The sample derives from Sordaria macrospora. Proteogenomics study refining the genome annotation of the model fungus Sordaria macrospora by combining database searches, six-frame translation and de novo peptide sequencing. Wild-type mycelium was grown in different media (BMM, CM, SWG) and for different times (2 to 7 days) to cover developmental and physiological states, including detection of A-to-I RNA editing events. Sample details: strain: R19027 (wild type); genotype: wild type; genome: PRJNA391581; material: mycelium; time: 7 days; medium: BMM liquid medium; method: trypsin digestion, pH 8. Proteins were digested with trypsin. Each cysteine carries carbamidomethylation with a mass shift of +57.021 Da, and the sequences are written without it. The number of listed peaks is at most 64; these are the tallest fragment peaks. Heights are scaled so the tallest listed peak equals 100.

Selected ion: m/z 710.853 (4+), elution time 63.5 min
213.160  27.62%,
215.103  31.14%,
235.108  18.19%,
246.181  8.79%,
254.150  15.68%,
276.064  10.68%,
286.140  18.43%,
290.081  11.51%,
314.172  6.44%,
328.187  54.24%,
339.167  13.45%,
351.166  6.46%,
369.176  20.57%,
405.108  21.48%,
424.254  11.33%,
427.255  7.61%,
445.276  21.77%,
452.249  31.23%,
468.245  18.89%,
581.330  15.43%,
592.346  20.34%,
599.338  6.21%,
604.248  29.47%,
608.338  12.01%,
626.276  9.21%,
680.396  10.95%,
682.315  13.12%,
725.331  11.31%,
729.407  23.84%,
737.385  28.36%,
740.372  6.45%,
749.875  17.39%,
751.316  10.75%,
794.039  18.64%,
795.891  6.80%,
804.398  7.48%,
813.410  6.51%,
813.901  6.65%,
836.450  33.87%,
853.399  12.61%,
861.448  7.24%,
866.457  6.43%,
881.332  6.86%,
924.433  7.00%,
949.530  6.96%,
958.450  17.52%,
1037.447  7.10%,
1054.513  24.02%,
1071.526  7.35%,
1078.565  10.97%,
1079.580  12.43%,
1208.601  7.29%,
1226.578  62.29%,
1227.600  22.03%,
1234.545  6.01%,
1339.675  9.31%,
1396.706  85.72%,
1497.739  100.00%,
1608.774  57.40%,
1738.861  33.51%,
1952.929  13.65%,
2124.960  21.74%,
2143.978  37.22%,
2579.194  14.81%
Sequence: IVDVATVDCELQTGLGDTSHHFAQVK (confidence 0.99)
Theoretical neutral mass: 2839.3811 Da | Bond coverage: 15 of 25 | Source protein: Uncharacterized protein (SMACR_09361, A0A8S8ZBH2) | Location: 66-91 | Cleavage: one end was not made by the enzyme | Order not shown by the fragments: I1-V2, A5-T6, V7-E10, G16-S19, A23-Q24, V25-K26
Fragment annotation:
b_2	213.160
internal-VD	215.103
y_2	246.181
internal-DC	276.064
internal-DVA	286.140
internal-CE	290.081
internal-VDV	314.172
b_3	328.187
internal-DCE	405.108
b_4	427.255
y_4	445.276
y_8-H2O^2	468.245
b_6-H2O	581.330
y_5	592.346
b_6	599.338
b_7-H2O	680.396
y_6	729.407
y_14-H2O^2	740.372
y_15-H2O^2	804.398
y_15^2	813.410
y_16-NH3^2	861.448
y_7	866.457
y_11-H2O	1208.601
y_11	1226.578
y_12	1339.675
y_13	1396.706
y_14	1497.739
y_15-NH3	1608.774
y_16	1738.861
y_19-H2O	2124.960